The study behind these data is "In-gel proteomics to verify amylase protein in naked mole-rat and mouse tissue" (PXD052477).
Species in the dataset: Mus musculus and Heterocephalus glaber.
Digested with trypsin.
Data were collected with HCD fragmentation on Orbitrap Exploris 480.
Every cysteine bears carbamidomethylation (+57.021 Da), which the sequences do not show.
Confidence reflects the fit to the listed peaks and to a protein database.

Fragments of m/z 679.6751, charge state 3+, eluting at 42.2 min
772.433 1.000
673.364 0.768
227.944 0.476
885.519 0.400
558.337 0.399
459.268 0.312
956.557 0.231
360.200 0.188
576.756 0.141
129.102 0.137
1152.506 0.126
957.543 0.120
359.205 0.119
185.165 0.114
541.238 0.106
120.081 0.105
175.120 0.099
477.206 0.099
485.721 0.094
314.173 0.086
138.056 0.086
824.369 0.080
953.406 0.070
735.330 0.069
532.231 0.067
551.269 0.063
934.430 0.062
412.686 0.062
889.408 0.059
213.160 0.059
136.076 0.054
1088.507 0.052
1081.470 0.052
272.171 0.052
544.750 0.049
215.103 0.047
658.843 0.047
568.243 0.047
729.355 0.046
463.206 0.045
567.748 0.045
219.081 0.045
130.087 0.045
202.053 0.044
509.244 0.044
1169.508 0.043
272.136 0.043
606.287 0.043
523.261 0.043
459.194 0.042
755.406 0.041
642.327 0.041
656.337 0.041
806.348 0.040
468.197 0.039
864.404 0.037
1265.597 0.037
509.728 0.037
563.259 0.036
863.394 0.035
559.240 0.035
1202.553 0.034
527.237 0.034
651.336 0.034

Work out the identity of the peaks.
immonium F (120.081), y1 (175.120), int IV-CO (185.165), int IV (213.160), int VD (215.103), b2 (219.081), y2-NH3 (272.136), int VDV (314.173), y3 (360.200), b8++ (412.686), y4 (459.268), b9-H2O++ (468.197), b9++ (477.206), b10-H2O++ (532.231), b10++ (541.238), b5 (551.269), y5 (558.337), b11-H2O++ (567.748), b11-NH3++ (568.243), b11++ (576.756), y6-NH3 (656.337), y6 (673.364), y7-NH3 (755.406), y7 (772.433), b8-H2O (806.348), b8 (824.369), y8 (885.519), b9-CH4SO (889.408), b9 (953.406), y9 (956.557), b10 (1081.470), b11-CH4SO (1088.507), b11 (1152.506), b12 (1265.597)

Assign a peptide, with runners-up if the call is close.
AM(+15.99)KGFGTDEQAIVDVVANR, 99%

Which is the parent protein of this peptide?
Annexin (Anxa7, G5C7G6, Heterocephalus glaber), residues 198 to 216.

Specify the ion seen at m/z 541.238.
You are looking at b10++ at m/z 541.238, which corresponds to the first 10 residues (AMKGFGTDEQ), charge 2+.

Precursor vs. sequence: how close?
Since the calculated m/z is 679.6738, the error works out to +1.9 ppm.